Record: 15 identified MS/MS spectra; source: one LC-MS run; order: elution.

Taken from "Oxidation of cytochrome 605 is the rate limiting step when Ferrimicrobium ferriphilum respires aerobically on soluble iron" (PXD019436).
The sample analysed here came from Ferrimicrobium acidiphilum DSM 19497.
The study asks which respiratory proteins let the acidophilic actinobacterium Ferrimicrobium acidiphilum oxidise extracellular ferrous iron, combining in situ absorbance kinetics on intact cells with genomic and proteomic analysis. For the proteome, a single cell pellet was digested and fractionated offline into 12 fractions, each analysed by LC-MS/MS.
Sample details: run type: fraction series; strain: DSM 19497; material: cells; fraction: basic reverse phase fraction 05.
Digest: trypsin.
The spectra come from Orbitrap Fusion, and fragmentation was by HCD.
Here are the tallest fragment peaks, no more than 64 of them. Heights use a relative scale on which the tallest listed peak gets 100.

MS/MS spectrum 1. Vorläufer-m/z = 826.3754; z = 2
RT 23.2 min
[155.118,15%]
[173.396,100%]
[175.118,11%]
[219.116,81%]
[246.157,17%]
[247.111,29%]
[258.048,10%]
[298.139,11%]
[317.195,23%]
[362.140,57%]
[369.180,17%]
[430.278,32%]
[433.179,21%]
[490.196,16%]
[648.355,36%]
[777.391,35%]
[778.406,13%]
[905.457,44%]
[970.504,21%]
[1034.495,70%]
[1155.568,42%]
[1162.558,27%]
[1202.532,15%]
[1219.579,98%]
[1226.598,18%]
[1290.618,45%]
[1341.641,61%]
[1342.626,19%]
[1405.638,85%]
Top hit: M(ox)VDAGQEQEAM(ox)LAAR
Probability correct: 99%
Mods: oxidation on M1 and oxidation on M11
Elemental formula: C65H110N20O26S2
Calculated monoisotopic mass: 1650.7342 Da
Precursor mass error: +1.3 ppm
Bonds covered: 12 of 14
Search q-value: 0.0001
Protein match: Translation initiation factor IF-2 (infB, A0A0D8FYI4)
Position in protein: 387-401
Measured neutral mass: 1650.736 Da
Stretches of unproven order: M1-V2, A10-M11
Peak labels:
mz,ion
175.118,y1
246.157,y2
317.195,y3
430.278,y4
648.355,y6
777.391,y7
905.457,y8
1034.495,y9
1162.558,y10
1219.579,y11
1290.618,y12
1405.638,y13
247.111,b2
362.140,b3
433.179,b4
490.196,b5
970.504,y9-CH4SO
1202.532,y11-NH3
1341.641,y13-CH4SO
298.139,b3-CH4SO
369.180,b4-CH4SO
219.116,a2

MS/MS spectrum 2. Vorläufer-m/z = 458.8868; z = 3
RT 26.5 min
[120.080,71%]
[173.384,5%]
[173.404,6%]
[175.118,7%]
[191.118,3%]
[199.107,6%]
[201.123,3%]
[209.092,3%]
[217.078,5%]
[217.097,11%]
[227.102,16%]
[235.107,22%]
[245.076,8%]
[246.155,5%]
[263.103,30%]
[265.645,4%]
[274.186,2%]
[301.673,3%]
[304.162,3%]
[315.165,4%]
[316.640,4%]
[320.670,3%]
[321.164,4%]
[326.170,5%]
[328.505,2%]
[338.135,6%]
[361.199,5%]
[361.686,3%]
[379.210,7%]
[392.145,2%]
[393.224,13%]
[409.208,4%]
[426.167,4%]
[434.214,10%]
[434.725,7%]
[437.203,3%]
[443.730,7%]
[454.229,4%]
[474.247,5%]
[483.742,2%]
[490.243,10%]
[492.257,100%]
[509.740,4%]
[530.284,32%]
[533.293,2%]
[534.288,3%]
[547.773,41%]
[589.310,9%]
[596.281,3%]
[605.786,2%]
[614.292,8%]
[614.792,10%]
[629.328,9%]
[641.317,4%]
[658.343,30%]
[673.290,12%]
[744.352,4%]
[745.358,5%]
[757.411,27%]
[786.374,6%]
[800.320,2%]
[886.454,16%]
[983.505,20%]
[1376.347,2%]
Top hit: FDEPEVQHFAR
Probability correct: 99%
Mods: none
Elemental formula: C62H87N17O19
Calculated monoisotopic mass: 1373.6364 Da
Precursor mass error: +1.6 ppm
Bonds covered: 10 of 10
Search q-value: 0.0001
Protein match: Chromosome partition protein Smc (smc4, A0A0D8FQF5)
Position in protein: 152-162
Measured neutral mass: 1373.639 Da
Stretches of unproven order: none
Peak labels:
mz,ion
175.118,y1
246.155,y2
393.224,y3
530.284,y4
265.645,y4++
658.343,y5
757.411,y6
379.210,y6++
886.454,y7
443.730,y7++
983.505,y8
492.257,y8++
328.505,y8+++
614.292,y10++
263.103,b2
392.145,b3
641.317,y5-NH3
321.164,y5-NH3++
434.725,y7-H2O++
483.742,y8-NH3++
547.773,y9-H2O++
235.107,a2
199.107,internal EP-CO
209.092,internal EP-H2O
227.102,internal EP
245.076,internal DE
326.170,internal PEV
454.229,internal PEVQ
120.080,Imm-F
614.792,y10++ M+1
Looks chimeric with: YRNPVDPLDER, charge 3, m/z 458.56; its peaks: y2 304.162, b3 434.214, y5 629.328, y6 744.352, b6 745.358

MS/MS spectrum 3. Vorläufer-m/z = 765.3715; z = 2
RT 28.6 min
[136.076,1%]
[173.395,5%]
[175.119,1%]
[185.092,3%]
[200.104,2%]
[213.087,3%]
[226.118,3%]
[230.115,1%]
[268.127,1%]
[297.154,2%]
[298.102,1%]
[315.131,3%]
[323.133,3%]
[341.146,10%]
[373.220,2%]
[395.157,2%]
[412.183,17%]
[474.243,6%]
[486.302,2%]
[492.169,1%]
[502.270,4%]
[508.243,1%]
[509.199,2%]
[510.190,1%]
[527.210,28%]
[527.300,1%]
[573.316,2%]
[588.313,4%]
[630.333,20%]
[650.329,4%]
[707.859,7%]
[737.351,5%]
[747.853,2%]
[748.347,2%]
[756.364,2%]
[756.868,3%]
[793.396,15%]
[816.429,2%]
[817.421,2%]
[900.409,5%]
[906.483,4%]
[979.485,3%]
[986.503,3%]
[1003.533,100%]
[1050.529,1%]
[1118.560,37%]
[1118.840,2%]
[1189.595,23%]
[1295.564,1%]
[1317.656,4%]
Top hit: DPQADPLYGVNNAR
Probability correct: 99%
Mods: none
Elemental formula: C65H100N20O23
Calculated monoisotopic mass: 1528.7270 Da
Precursor mass error: +0.9 ppm
Bonds covered: 11 of 13
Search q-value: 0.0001
Protein match: N,N-dimethylformamidase beta subunit-like C-terminal domain-containing protein (FEAC_25180, A0A0D8FRJ6)
Position in protein: 362-375
Measured neutral mass: 1528.728 Da
Stretches of unproven order: N11-A13
Peak labels:
mz,ion
175.119,y1
474.243,y4
573.316,y5
630.333,y6
793.396,y7
906.483,y8
1003.533,y9
502.270,y9++
1118.560,y10
1189.595,y11
1317.656,y12
707.859,y13++
213.087,b2
341.146,b3
412.183,b4
527.210,b5
737.351,b7
900.409,b8
986.503,y9-NH3
650.329,y12-H2O++
323.133,b3-H2O
395.157,b4-NH3
509.199,b5-H2O
185.092,a2
756.364,prec-H2O++
200.104,internal QA
226.118,internal PQ
297.154,internal PQA
315.131,internal QAD
136.076,Imm-Y
756.868,prec-H2O++ M+1

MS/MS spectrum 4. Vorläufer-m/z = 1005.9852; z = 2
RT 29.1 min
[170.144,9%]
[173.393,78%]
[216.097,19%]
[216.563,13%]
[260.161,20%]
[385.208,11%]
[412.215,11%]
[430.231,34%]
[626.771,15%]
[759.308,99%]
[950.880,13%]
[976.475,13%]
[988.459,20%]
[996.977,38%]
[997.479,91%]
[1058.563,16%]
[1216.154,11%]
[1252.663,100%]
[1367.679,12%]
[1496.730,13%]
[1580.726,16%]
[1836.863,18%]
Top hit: GWRDEDGHLGEVVVSAER
Probability correct: 90%
Mods: none
Elemental formula: C85H131N27O30
Calculated monoisotopic mass: 2009.9555 Da
Precursor mass error: +0.2 ppm
Bonds covered: 6 of 17
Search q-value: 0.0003
Protein match: Hypoxanthine phosphoribosyltransferase (hpt, A0A0D8FUN1)
Position in protein: 2-19
Measured neutral mass: 2009.956 Da
Stretches of unproven order: G1-D4, G7-H8, L9-E11, V12-E17
Peak labels:
mz,ion
1058.563,y10
1252.663,y12
1367.679,y13
1496.730,y14
759.308,b6
626.771,b11++
1836.863,b17
996.977,prec-H2O++
997.479,prec-NH3++
385.208,internal GEVV

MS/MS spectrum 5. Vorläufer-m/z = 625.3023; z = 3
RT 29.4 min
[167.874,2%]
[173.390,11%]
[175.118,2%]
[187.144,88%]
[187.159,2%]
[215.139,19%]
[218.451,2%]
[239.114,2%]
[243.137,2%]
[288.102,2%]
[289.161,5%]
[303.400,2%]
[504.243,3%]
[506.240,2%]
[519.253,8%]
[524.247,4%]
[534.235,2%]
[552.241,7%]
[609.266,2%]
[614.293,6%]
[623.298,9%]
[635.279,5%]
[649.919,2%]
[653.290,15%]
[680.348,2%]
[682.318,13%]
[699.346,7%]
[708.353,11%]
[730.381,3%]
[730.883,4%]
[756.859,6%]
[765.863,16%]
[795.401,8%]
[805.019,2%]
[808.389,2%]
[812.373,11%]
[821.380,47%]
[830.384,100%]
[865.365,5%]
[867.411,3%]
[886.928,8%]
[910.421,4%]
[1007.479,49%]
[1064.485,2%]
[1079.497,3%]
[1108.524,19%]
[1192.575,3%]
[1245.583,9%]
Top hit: TIEDGIHTPDIYTENR
Probability correct: 99%
Mods: none
Elemental formula: C80H124N22O30
Calculated monoisotopic mass: 1872.8854 Da
Precursor mass error: -0.2 ppm
Bonds covered: 13 of 15
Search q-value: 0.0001
Protein match: Isocitrate dehydrogenase [NADP] (icd1, A0A0D8FWG7)
Position in protein: 310-325
Measured neutral mass: 1872.885 Da
Stretches of unproven order: G5-I6, T13-E14
Peak labels:
mz,ion
175.118,y1
289.161,y2
519.253,y4
682.318,y5
795.401,y6
910.421,y7
1007.479,y8
504.243,y8++
1108.524,y9
1245.583,y10
623.298,y10++
708.353,y12++
765.863,y13++
830.384,y14++
886.928,y15++
215.139,b2
867.411,b8
1079.497,b10
1192.575,b11
614.293,y10-H2O++
699.346,y12-H2O++
756.859,y13-H2O++
821.380,y14-H2O++
187.144,a2
239.114,internal HT

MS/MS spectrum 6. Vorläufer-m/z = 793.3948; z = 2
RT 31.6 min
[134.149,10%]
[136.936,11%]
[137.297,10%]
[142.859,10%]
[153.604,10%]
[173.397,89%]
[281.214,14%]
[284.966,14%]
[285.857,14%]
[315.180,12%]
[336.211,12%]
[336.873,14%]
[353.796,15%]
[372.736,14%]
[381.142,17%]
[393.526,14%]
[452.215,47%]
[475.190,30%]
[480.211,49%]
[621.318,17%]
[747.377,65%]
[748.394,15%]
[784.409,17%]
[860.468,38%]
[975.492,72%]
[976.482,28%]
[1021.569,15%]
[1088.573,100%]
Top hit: EPDGVLDLGNSGTGVR
Probability correct: 90%
Mods: none
Elemental formula: C65H108N20O26
Calculated monoisotopic mass: 1584.7744 Da
Precursor mass error: +0.4 ppm
Bonds covered: 4 of 15
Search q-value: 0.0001
Protein match: 3-phosphoshikimate 1-carboxyvinyltransferase (aroA1, A0A0D8FSU7)
Position in protein: 83-98
Measured neutral mass: 1584.775 Da
Stretches of unproven order: E1-V5, G9-R16
Peak labels:
mz,ion
747.377,y8
860.468,y9
975.492,y10
1088.573,y11
381.142,b4-H2O
480.211,b5-H2O

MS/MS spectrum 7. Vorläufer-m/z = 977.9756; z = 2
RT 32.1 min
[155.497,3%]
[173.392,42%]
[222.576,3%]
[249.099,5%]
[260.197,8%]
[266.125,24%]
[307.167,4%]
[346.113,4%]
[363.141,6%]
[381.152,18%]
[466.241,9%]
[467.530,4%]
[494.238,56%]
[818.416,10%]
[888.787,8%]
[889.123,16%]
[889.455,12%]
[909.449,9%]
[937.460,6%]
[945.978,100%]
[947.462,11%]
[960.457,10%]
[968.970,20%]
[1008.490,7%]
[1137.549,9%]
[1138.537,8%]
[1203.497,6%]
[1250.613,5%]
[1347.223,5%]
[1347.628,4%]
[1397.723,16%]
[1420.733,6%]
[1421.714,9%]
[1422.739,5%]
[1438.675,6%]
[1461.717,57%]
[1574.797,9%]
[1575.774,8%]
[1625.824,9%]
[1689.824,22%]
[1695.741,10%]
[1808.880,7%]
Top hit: HQDLPNLETEM(ox)LEEIK
Probability correct: 99%
Mods: oxidation on M11
Elemental formula: C83H135N21O31S
Calculated monoisotopic mass: 1953.9354 Da
Precursor mass error: +0.7 ppm
Bonds covered: 8 of 15
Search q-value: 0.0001
Protein match: DNA-directed RNA polymerase subunit beta' (rpoC, A0A0D8FX28)
Position in protein: 152-167
Measured neutral mass: 1953.937 Da
Stretches of unproven order: P5-N6, T9-E14, I15-K16
Peak labels:
mz,ion
260.197,y2
1008.490,y8
1250.613,y10
1461.717,y12
1574.797,y13
1689.824,y14
909.449,y15++
266.125,b2
381.152,b3
494.238,b4
818.416,b7
947.462,b8
1695.741,b14
1347.628,y11-NH3
1397.723,y12-CH4SO
1625.824,y14-CH4SO
249.099,b2-NH3
363.141,b3-H2O
466.241,a4
945.978,prec-CH4SO++
968.970,prec-H2O++

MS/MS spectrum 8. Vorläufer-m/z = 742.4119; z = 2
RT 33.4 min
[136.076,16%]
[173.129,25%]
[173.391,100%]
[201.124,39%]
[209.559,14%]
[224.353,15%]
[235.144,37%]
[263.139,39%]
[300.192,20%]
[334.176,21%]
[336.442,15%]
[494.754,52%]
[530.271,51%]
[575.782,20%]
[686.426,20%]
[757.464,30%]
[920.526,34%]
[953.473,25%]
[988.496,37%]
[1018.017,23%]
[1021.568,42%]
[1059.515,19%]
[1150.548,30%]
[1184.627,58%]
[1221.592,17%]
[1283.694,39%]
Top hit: TVVYTYAQGVAALK
Probability correct: 90%
Mods: none
Elemental formula: C69H110N16O20
Calculated monoisotopic mass: 1482.8082 Da
Precursor mass error: +0.7 ppm
Bonds covered: 6 of 13
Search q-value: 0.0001
Protein match: Receptor family ligand binding region (FEAC_17160, A0A0D8FU55)
Position in protein: 368-381
Measured neutral mass: 1482.809 Da
Stretches of unproven order: T1-V2, Q8-K14
Peak labels:
mz,ion
686.426,y7
757.464,y8
920.526,y9
1021.568,y10
1184.627,y11
1283.694,y12
201.124,b2
300.192,b3
173.129,a2
136.076,Imm-Y

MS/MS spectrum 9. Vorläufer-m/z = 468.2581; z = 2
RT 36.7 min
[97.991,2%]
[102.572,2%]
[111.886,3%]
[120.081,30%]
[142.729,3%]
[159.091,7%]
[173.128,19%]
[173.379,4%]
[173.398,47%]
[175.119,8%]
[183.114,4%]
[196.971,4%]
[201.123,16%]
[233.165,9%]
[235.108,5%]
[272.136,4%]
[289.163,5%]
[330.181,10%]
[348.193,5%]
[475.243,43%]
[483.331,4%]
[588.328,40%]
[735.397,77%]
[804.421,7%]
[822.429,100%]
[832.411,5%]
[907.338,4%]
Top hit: ISFLWNR
Probability correct: 99%
Mods: none
Elemental formula: C45H66N12O10
Calculated monoisotopic mass: 934.5025 Da
Precursor mass error: -0.9 ppm
Bonds covered: 6 of 6
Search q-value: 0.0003
Protein match: Thioredoxin reductase (trxB, A0A0D8FW26)
Position in protein: 206-212
Measured neutral mass: 934.502 Da
Stretches of unproven order: none
Peak labels:
mz,ion
175.119,y1
289.163,y2
475.243,y3
588.328,y4
735.397,y5
822.429,y6
201.123,b2
348.193,b3
272.136,y2-NH3
804.421,y6-H2O
183.114,b2-H2O
330.181,b3-H2O
173.128,a2
235.108,internal SF
120.081,Imm-F
159.091,Imm-W

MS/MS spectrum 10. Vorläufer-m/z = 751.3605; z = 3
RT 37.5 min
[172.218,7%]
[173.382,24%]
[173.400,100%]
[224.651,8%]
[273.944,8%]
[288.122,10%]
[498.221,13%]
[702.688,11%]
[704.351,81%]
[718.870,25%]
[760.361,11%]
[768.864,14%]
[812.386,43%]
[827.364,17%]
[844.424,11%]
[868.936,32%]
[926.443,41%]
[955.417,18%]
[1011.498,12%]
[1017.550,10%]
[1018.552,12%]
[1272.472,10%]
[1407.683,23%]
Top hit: ETGLDLSEPELIQDLHDGDR
Probability correct: 90%
Mods: none
Elemental formula: C94H150N26O38
Calculated monoisotopic mass: 2251.0604 Da
Precursor mass error: -0.3 ppm
Bonds covered: 9 of 19
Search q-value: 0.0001
Protein match: Putative metallo-hydrolase (FEAC_23150, A0A0D8FUJ2)
Position in protein: 101-120
Measured neutral mass: 2251.060 Da
Stretches of unproven order: E1-T2, P9-I12, D14-R20
Peak labels:
mz,ion
827.364,y7
955.417,y8
1407.683,y12
704.351,y12++
768.864,y13++
812.386,y14++
868.936,y15++
926.443,y16++
1011.498,y18++
288.122,b3
760.361,y13-NH3++
498.221,b5-H2O

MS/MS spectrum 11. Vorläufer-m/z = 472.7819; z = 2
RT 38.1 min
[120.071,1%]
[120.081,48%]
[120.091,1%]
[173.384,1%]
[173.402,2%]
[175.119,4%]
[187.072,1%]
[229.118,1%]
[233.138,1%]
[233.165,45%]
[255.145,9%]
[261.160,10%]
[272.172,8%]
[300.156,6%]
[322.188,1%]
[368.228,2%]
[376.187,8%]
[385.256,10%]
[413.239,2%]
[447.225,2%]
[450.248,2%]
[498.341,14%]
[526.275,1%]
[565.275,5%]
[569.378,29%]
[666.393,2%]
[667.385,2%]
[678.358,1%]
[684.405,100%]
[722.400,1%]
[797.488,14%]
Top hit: FLDALLPR
Probability correct: 99%
Mods: none
Elemental formula: C45H73N11O11
Calculated monoisotopic mass: 943.5491 Da
Precursor mass error: +0.2 ppm
Bonds covered: 7 of 7
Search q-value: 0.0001
Protein match: Trans-aconitate 2-methyltransferase (tam, A0A0D8FTQ6)
Position in protein: 44-51
Measured neutral mass: 943.549 Da
Stretches of unproven order: none
Peak labels:
mz,ion
175.119,y1
272.172,y2
385.256,y3
498.341,y4
569.378,y5
684.405,y6
797.488,y7
261.160,b2
376.187,b3
447.225,b4
255.145,y2-NH3
368.228,y3-NH3
666.393,y6-H2O
233.165,a2
187.072,internal DA
229.118,internal LD
300.156,internal LDA
413.239,internal LDAL
120.081,Imm-F

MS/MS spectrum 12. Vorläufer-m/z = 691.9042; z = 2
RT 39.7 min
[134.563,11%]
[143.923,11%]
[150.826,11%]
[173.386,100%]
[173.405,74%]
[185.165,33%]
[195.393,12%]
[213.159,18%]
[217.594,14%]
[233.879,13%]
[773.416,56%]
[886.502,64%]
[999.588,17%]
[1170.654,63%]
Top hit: VLGNLLDAAIANAK
Probability correct: 90%
Mods: none
Elemental formula: C61H107N17O19
Calculated monoisotopic mass: 1381.7929 Da
Precursor mass error: +0.7 ppm
Bonds covered: 4 of 13
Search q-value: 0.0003
Protein match: Cyclic di-GMP phosphodiesterase Gmr (gmr1, A0A0D8FXX2)
Position in protein: 467-480
Measured neutral mass: 1381.794 Da
Stretches of unproven order: V1-L2, G3-N4, D7-K14
Peak labels:
mz,ion
773.416,y8
886.502,y9
999.588,y10
1170.654,y12
213.159,b2
185.165,a2

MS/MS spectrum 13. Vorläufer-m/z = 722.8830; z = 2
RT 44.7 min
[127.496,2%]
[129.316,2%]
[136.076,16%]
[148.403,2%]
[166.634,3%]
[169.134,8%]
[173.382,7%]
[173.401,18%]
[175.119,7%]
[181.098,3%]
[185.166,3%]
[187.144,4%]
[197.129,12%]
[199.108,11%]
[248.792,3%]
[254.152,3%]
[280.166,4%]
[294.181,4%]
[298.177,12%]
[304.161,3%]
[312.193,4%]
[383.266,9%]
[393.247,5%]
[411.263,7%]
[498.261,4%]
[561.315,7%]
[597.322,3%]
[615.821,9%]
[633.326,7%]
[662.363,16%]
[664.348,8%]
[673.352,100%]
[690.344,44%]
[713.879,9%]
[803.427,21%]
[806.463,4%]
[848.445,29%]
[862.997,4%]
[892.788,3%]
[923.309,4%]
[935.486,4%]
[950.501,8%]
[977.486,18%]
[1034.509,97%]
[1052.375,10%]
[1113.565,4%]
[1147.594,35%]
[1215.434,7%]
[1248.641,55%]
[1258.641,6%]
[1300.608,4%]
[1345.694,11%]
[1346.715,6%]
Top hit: VPTIGEWTSWLR
Probability correct: 99%
Mods: none
Elemental formula: C68H101N17O18
Calculated monoisotopic mass: 1443.7510 Da
Precursor mass error: +0.3 ppm
Bonds covered: 9 of 11
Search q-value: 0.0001
Protein match: Diaminopimelate decarboxylase (lysA, A0A0D8FWR6)
Position in protein: 254-265
Measured neutral mass: 1443.751 Da
Stretches of unproven order: S9-L11
Peak labels:
mz,ion
175.119,y1
561.315,y4
662.363,y5
848.445,y6
977.486,y7
1034.509,y8
1147.594,y9
1248.641,y10
1345.694,y11
673.352,y11++
197.129,b2
298.177,b3
411.263,b4
597.322,b6
615.821,y10-H2O++
664.348,y11-H2O++
280.166,b3-H2O
393.247,b4-H2O
169.134,a2
383.266,a4
713.879,prec-H2O++
181.098,internal PT-H2O
199.108,internal PT
294.181,internal PTI-H2O
312.193,internal PTI
498.261,internal PTIGE
Looks chimeric with: YEDDDDIGEYFLGSIEER, charge 3, m/z 722.31; its peaks: y2 304.161, y5 633.326, y6 690.344, y7 803.427, y8 950.501, b9 1052.375, y9 1113.565, b10 1215.434

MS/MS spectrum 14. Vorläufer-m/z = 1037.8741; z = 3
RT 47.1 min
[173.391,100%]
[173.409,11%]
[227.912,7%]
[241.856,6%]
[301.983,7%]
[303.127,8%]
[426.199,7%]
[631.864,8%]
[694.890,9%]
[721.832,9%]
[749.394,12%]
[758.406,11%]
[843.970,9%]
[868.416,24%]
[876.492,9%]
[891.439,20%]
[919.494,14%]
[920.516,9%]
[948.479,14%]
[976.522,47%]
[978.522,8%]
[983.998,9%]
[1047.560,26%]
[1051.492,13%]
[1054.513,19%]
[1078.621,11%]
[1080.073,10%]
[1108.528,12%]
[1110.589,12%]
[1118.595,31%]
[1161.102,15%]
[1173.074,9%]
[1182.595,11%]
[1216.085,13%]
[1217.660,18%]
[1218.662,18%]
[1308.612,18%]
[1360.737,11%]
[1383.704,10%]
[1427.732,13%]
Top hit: LGVAPQVC(cam)AGHSLGEYAALVAAGGLAFDAGLR
Probability correct: 90%
Mods: carbamidomethylation on C8
Elemental formula: C138H219N39O41S
Calculated monoisotopic mass: 3110.5971 Da
Precursor mass error: +1.1 ppm
Bonds covered: 8 of 31
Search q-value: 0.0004
Protein match: [acyl-carrier-protein] S-malonyltransferase (baeC, A0A0D8FSJ5)
Position in protein: 76-107
Measured neutral mass: 3110.600 Da
Stretches of unproven order: L1-G10, H11-A18, G24-L25, A26-R32
Peak labels:
mz,ion
749.394,y7
919.494,y9
976.522,y10
1047.560,y11
1118.595,y12
1217.660,y13
1080.073,y22++
891.439,b18++
1218.662,y13 M+1

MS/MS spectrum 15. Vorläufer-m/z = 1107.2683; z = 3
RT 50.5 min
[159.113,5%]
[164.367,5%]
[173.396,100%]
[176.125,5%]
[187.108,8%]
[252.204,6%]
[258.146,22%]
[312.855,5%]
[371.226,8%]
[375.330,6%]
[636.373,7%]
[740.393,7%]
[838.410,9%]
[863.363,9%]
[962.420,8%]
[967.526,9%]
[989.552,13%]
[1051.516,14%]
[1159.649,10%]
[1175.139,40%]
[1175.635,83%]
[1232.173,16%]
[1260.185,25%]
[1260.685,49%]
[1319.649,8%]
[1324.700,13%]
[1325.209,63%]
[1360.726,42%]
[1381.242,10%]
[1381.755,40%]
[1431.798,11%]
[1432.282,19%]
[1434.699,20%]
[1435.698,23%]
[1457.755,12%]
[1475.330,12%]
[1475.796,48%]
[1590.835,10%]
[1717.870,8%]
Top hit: SVALSTLEGLPSLVVHGAIDPLVNVSGGVDTFR
Probability correct: 90%
Mods: none
Elemental formula: C148H243N39O47
Calculated monoisotopic mass: 3318.7824 Da
Precursor mass error: +0.2 ppm
Bonds covered: 11 of 32
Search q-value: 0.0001
Protein match: Aclacinomycin methylesterase RdmC (rdmC, A0A0D8FR50)
Position in protein: 216-248
Measured neutral mass: 3318.783 Da
Stretches of unproven order: S1-V2, G9-L10, P11-D20, P21-V23, N24-V25, S26-R33
Peak labels:
mz,ion
838.410,y8
1051.516,y10
1360.726,y13
1175.139,y23++
1260.185,y25++
1324.700,y26++
1381.242,y27++
1431.798,y28++
187.108,b2
258.146,b3
371.226,b4
1457.755,y14-H2O
159.113,a2
1175.635,y23++ M+1
1260.685,y25++ M+1